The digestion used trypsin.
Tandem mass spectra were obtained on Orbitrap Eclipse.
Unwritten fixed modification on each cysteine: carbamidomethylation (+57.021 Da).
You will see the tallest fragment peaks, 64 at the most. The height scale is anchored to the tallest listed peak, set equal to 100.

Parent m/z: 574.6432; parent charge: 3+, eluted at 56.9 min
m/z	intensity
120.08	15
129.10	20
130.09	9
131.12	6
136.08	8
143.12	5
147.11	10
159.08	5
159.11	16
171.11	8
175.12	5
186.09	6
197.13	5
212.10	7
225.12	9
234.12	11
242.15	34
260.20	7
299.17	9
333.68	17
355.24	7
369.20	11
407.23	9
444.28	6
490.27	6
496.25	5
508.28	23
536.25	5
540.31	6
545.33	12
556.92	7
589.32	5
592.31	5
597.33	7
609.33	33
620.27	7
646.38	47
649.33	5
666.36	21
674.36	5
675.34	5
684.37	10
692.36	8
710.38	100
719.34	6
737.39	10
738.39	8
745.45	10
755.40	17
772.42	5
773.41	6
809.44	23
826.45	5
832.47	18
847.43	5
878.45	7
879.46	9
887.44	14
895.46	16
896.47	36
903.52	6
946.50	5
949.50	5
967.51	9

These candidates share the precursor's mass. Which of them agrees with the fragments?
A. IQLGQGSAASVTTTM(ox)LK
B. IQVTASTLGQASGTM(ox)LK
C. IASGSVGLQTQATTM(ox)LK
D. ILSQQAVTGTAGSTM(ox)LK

Selected: A, IQLGQGSAASVTTTM(ox)LK. A count of matched b and y ions gives 16 for A, 5 for B, 5 for C and 4 for D.

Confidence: very strong, 99%
Explained peaks: y1 147.11; y2 260.20; y3 407.23; y4 508.28; y5 609.33; y6 710.38; y7 809.44; y8 896.47; y9 967.51; b2 242.15; b3 355.24; b5 540.31; b6 597.33; b7 684.37; b8 755.40; b9 826.45; y1-H2O 129.10; y1-NH3 130.09; y4-CH4SO 444.28; y4-H2O 490.27; y5-CH4SO 545.33; y5-NH3 592.31; y6-CH4SO 646.38; y6-H2O 692.36; y7-CH4SO 745.45; y8-CH4SO 832.47; y8-H2O 878.45; y8-NH3 879.46; y9-CH4SO 903.52; y9-H2O 949.50; y14-H2O(2+) 675.34; b2-NH3 225.12; b7-H2O 666.36; b8-H2O 737.39; b8-NH3 738.39; b10-H2O 895.46; internal-LG-CO 143.12; internal-SA 159.08; internal-LG 171.11; internal-GQ 186.09; internal-QLG 299.17